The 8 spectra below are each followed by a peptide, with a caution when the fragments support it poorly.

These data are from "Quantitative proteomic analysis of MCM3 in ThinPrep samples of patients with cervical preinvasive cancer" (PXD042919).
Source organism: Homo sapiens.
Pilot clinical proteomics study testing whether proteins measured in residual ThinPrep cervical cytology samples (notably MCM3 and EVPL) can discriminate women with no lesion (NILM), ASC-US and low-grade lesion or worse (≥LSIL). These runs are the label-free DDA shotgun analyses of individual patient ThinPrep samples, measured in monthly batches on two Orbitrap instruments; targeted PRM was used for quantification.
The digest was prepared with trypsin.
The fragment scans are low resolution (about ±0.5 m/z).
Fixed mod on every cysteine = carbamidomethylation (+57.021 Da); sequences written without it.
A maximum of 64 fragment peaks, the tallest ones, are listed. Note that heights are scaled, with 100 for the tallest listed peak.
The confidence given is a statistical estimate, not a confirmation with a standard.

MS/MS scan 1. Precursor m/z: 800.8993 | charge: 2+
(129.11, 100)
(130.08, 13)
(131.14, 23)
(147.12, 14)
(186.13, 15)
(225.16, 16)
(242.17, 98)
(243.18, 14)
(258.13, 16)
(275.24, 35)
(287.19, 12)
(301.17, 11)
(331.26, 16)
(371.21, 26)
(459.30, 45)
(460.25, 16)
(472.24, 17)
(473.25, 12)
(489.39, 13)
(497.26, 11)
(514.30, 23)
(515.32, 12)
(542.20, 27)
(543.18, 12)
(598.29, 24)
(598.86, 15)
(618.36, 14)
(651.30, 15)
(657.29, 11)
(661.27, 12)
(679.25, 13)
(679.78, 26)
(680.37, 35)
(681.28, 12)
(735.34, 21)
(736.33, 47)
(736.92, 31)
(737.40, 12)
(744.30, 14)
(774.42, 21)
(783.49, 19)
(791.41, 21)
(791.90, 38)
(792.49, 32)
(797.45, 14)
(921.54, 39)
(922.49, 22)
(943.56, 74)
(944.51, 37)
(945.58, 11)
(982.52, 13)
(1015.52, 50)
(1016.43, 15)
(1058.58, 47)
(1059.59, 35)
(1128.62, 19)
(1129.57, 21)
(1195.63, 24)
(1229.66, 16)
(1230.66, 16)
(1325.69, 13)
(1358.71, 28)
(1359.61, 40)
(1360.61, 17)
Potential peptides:
1. LKTENPGDASDLQGR - 80%
Labelled peaks: 242.17 -> b2, 1015.52 -> y10, 1359.61 -> y13, 791.90 -> prec-H2O++, 680.37 -> y13++, 1129.57 -> y11, 1128.62 -> b11, 1360.61 -> y13 isotope, 472.24 -> b4, 225.16 -> b2-NH3, 1016.43 -> y10 isotope, 744.30 -> y14++, 657.29 -> y6-H2O

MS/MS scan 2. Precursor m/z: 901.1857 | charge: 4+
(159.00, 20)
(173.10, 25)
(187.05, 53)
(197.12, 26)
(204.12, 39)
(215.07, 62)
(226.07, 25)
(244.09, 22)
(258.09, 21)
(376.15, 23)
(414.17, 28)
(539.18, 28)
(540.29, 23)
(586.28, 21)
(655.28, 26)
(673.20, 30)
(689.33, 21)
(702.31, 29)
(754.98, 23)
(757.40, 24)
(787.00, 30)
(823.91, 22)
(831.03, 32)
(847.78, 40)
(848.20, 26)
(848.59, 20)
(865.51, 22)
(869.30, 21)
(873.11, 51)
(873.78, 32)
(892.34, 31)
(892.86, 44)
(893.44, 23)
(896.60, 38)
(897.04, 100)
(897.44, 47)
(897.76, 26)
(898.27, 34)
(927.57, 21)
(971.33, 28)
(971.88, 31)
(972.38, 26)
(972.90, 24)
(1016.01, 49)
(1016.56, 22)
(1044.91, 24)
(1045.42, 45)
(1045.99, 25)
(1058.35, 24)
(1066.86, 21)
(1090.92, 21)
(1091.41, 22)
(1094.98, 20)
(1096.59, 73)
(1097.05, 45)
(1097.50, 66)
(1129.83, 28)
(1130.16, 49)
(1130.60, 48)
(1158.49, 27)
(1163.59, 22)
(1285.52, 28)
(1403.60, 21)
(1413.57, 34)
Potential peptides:
1. LTVDKSRWQQGNVFSCSVMHEALHNHYTQK isolated at M+1 - 85%
Bonds covered: 13 of 29
Labelled peaks: 1096.59 -> y27+++ or b9-H2O, 215.07 -> b2, 187.05 -> a2, 1045.42 -> y17++, 896.60 -> prec-H2O++++, 1413.57 -> b12, 873.78 -> b15++, 892.34 -> b23+++, 971.88 -> y16++, 1129.83 -> y28+++, 539.18 -> y4, 848.20 -> y14++, 197.12 -> b2-H2O, 1058.35 -> y26+++, 754.98 -> y12++, 376.15 -> y3, 1163.59 -> y29+++, 258.09 -> y2-NH3, 927.57 -> y7, 689.33 -> y11++, 159.00 -> imm(W), 1094.98 -> y18++

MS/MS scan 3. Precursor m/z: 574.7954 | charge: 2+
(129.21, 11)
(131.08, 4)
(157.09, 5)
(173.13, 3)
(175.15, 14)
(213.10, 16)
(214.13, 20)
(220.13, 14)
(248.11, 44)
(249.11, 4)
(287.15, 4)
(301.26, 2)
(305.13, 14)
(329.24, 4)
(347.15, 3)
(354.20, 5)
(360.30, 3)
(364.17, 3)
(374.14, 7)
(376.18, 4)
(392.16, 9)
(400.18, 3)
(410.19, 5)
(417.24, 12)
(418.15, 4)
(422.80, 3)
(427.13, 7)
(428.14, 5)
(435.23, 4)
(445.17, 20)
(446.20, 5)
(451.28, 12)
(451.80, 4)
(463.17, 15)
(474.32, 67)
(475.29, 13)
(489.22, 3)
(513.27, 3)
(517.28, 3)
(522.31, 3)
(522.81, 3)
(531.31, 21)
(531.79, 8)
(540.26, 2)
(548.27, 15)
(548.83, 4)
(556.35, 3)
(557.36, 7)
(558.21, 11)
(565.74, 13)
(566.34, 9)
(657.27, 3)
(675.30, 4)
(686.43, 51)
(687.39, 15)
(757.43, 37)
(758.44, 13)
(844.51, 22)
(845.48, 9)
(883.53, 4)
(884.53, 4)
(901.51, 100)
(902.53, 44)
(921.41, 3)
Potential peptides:
1. SCGSAIVGGGKR - 99%
Mass error: -0.5 ppm
Bonds covered: 9 of 11
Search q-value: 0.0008
Organism: Homo sapiens
Termini: one end was not made by the enzyme
Labelled peaks: 901.51 -> y10, 474.32 -> y5, 686.43 -> y7, 902.53 -> y10 isotope, 248.11 -> b2, 757.43 -> y8, 844.51 -> y9, 531.31 -> y11++, 445.17 -> b5-H2O, 687.39 -> y7 isotope, 548.27 -> a6, 463.17 -> b5, 220.13 -> a2, 175.15 -> y1, 305.13 -> b3, 475.29 -> y5 isotope, 758.44 -> y8 isotope, 565.74 -> prec-H2O++, 451.28 -> y10++, 417.24 -> y4, 558.21 -> b6-H2O, 845.48 -> y9 isotope, 392.16 -> b4, 374.14 -> b4-H2O, 446.20 -> b5-H2O isotope, 157.09 -> y1-H2O, 883.53 -> y10-H2O, 435.23 -> a5, 418.15 -> y4 isotope, 675.30 -> b7, 657.27 -> b7-H2O, 422.80 -> y9++, 556.35 -> y6-NH3, 360.30 -> y3, 364.17 -> a4, 400.18 -> y4-NH3

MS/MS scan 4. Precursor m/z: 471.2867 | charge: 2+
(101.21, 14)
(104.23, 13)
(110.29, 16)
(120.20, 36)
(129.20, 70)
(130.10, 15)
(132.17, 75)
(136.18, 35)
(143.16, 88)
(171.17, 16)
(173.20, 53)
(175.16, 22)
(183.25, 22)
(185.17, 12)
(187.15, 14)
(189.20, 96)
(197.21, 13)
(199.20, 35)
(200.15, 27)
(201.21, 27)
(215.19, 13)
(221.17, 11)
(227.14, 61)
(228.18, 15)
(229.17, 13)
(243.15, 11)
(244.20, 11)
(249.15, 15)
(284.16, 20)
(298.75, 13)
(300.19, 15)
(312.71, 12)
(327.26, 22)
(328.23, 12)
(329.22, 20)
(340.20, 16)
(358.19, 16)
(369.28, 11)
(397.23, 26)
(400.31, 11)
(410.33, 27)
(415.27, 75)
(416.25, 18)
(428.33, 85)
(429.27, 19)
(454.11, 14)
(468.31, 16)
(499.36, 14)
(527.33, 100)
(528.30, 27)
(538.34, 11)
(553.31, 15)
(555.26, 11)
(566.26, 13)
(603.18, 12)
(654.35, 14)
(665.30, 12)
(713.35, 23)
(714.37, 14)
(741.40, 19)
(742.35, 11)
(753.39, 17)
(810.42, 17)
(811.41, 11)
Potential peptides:
1. SLKVVPEGI - 99%
Mass error: -0.5 ppm
Bonds covered: 6 of 8
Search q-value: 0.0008
Organism: Homo sapiens
Termini: one end was not made by the enzyme
Labelled peaks: 527.33 -> b5, 189.20 -> y2, 428.33 -> b4, 415.27 -> y4, 132.17 -> y1, 173.20 -> a2, 528.30 -> b5 isotope, 410.33 -> b4-H2O, 201.21 -> b2, 183.25 -> b2-H2O, 329.22 -> b3, 429.27 -> b4 isotope, 741.40 -> y7, 416.25 -> y4 isotope, 810.42 -> b8, 171.17 -> y2-H2O, 300.19 -> y3-H2O, 742.35 -> y7 isotope

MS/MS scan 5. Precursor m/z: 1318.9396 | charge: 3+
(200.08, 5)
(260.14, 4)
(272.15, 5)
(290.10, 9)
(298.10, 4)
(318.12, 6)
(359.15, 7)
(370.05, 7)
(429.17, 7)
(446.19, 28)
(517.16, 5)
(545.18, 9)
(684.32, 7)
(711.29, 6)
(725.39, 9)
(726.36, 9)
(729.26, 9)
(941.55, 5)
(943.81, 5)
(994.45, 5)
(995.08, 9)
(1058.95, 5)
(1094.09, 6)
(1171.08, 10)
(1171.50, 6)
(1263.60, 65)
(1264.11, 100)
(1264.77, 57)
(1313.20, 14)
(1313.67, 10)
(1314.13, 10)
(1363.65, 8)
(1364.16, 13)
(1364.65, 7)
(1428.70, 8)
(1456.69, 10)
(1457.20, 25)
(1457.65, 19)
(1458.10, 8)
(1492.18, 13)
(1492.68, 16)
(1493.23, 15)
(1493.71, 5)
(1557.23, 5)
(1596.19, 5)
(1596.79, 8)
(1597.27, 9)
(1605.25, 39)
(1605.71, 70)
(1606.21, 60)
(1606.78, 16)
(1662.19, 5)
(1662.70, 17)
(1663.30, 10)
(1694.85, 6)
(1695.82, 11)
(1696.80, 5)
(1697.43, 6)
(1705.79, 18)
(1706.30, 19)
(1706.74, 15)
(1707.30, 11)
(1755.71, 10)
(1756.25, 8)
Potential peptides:
1. WMQVSNPEAGETVPGGQAQTGASTESGRQE[Methyl]WSSTHPR - 15%
2. WMQVSNPEAGETVPGGQAQTGASTE[Methyl]SGRQEWSSTHPR - 15%
3. WMQVSNPEAGETVPGGQAQTGASTESGR[Methyl]QEWSSTHPR - 5%
Labelled peaks (best match): 1605.71 -> y31++, 1263.60 -> y24++, 446.19 -> b3, 1705.79 -> y33++, 1662.70 -> y32++, 1492.68 -> y29++, 1456.69 -> y28++, 1755.71 -> y34++, 729.26 -> b6-NH3, 290.10 -> a2, 545.18 -> b4, 1363.65 -> y26++, 429.17 -> b3-NH3, 684.32 -> y6, 318.12 -> b2, 1094.09 -> y20++, 517.16 -> a4, 1596.19 -> y31-H2O++, 1058.95 -> y19++, 943.81 -> y17++, 272.15 -> y2, 994.45 -> y18++

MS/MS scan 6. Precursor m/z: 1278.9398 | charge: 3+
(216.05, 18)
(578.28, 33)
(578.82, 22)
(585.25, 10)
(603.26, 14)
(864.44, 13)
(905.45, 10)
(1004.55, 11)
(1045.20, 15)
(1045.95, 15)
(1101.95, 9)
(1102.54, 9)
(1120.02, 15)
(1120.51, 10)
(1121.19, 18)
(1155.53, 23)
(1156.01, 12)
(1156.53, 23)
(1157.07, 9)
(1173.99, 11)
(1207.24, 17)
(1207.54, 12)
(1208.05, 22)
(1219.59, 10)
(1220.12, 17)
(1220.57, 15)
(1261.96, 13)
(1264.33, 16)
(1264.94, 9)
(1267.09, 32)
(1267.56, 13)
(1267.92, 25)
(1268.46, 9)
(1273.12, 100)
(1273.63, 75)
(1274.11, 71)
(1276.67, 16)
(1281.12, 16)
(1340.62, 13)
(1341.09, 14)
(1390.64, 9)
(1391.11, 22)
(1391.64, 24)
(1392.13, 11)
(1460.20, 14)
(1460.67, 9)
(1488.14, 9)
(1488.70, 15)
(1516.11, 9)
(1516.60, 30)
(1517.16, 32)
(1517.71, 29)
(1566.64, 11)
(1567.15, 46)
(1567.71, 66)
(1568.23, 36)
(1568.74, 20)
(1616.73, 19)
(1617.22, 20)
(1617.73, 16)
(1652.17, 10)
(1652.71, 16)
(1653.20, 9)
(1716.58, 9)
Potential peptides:
1. SQTSQAVTGGHTQIQAGSHTETVEQDRSQ[Deamidated]TVSHGGAR - 60%
2. SQTSQAVTGGHTQIQAGSHTETVEQ[Deamidated]DRSQTVSHGGAR - 5%
3. SQTSQAVTGGHTQIQ[Deamidated]AGSHTETVEQDRSQTVSHGGAR - 5%
Labelled peaks (best match): 1273.12 -> prec-H2O+++, 1567.15 -> y30++, 578.28 -> b12++, 1516.60 -> y29++, 1391.64 -> y26++, 1155.53 -> b12, 1616.73 -> y31++, 216.05 -> b2, 1220.12 -> y23++, 1652.71 -> b17, 1276.67 -> y24++, 1045.20 -> b21-H2O++ or y30+++, 1341.09 -> y25++, 603.26 -> b6, 1156.01 -> y22++, 1207.54 -> y35+++, 1120.51 -> y21++, 585.25 -> b6-H2O, 1652.17 -> y32++, 1101.95 -> y32+++, 1488.14 -> y28++, 1716.58 -> y33++

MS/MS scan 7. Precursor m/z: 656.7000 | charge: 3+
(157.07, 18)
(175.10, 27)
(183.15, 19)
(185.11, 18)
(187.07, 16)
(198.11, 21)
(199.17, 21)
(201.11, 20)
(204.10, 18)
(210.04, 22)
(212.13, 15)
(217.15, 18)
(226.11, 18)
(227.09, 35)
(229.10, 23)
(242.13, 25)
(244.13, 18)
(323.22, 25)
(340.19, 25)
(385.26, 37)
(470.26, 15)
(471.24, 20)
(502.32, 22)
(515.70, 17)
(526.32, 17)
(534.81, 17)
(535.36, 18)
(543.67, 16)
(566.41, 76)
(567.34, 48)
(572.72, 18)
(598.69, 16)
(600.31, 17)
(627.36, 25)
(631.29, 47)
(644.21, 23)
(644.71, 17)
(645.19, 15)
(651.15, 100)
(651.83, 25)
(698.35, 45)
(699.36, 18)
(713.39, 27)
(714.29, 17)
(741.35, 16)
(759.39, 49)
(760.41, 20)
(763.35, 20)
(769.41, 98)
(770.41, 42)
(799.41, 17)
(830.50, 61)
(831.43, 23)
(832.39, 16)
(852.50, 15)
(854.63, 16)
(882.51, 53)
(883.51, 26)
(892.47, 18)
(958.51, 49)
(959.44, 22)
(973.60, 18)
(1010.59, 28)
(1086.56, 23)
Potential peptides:
1. RVELEAALQQAKEE[Methyl]LAR - 65%
2. RVELEAALQQAKE[Methyl]ELAR - 20%
Organism: Homo sapiens
Labelled peaks (best match): 769.41 -> b7, 830.50 -> y7, 882.51 -> b8, 958.51 -> y8, 759.39 -> y6, 631.29 -> y5, 698.35 -> b6, 770.41 -> b7 isotope, 385.26 -> b3, 1010.59 -> b9, 175.10 -> y1, 883.51 -> b8 isotope, 627.36 -> b5, 229.10 -> y2-NH3, 1086.56 -> y9, 831.43 -> y7 isotope, 959.44 -> y8 isotope, 502.32 -> y4, 760.41 -> y6 isotope, 699.36 -> b6 isotope, 157.07 -> y1-H2O, 600.31 -> y10++, 470.26 -> a4

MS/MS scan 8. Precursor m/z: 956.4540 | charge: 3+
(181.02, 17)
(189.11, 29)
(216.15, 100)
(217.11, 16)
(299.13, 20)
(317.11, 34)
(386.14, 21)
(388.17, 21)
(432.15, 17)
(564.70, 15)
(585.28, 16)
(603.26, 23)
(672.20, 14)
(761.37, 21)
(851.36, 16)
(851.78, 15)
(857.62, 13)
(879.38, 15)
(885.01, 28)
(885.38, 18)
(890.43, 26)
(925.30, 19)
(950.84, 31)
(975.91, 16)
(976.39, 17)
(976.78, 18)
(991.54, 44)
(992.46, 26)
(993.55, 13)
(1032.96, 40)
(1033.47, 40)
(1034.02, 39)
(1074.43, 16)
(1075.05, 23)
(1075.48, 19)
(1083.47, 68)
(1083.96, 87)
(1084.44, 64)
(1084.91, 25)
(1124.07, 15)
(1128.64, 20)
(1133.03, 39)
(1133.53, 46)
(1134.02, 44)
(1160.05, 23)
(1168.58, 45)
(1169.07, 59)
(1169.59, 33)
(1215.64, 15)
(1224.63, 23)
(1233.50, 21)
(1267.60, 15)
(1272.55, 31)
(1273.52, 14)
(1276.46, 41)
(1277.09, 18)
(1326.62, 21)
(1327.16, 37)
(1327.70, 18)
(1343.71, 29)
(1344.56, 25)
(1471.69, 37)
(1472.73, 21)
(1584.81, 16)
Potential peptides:
1. SQTSQAVTGGHTQIQAGSHTETVEQDR[Methyl] - 50%
2. SQTSQAVTGGHTQIQAGSHTETVEQD[Methyl]R - 25%
3. SQTSQAVTGGHTQIQAGSHTETVE[Methyl]QDR - 15%
Organism: Homo sapiens
Labelled peaks (best match): 216.15 -> b2, 1083.96 -> y20++, 1133.53 -> y21++, 1168.58 -> y22++, 991.54 -> y8, 1276.46 -> y24++, 1033.47 -> y19++, 1471.69 -> y13, 317.11 -> b3, 950.84 -> prec-H2O+++, 1272.55 -> y11, 189.11 -> y1, 1343.71 -> y12, 885.01 -> y25+++, 890.43 -> y7, 992.46 -> y8 isotope, 1344.56 -> y12 isotope, 603.26 -> b6, 1160.05 -> y22-NH3++ or y22-H2O++, 386.14 -> b4-H2O, 1326.62 -> y25++ or y12-NH3, 1472.73 -> y13 isotope, 761.37 -> y6, 1128.64 -> y9, 299.13 -> b3-H2O, 976.39 -> y17++, 432.15 -> y3, 585.28 -> b6-H2O, 851.36 -> y24+++, 1584.81 -> y14, 564.70 -> y9++, 1124.07 -> y21-H2O++, 1215.64 -> y10, 1267.60 -> y24-NH3++ or y24-H2O++, 1273.52 -> y11 isotope